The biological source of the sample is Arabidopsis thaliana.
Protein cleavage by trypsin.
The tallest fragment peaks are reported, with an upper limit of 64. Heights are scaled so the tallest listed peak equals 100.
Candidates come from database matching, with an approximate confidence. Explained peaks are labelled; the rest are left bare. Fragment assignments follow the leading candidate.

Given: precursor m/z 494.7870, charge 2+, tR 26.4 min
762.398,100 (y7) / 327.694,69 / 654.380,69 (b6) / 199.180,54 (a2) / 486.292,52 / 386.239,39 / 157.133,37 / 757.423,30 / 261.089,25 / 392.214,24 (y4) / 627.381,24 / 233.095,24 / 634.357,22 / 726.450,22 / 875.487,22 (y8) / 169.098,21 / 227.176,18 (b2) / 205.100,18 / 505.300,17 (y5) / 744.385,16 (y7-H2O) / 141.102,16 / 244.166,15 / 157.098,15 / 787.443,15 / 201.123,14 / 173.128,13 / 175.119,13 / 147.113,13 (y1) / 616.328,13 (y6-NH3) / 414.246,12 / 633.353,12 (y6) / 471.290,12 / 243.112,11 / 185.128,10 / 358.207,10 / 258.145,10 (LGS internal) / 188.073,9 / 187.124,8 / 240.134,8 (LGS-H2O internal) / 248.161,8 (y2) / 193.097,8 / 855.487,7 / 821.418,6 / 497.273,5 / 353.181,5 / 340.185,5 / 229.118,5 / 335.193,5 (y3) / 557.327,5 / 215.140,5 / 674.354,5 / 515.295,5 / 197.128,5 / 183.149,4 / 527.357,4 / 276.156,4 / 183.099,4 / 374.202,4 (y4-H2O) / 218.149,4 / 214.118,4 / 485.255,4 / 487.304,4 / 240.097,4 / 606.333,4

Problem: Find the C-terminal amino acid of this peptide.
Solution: That is lysine (K).

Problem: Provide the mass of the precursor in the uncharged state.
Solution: The value is 987.559 Da, the product of (m/z − 1.00728) and 2.

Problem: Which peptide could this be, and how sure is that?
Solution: LIEQLGSTK
Posterior probability: 99%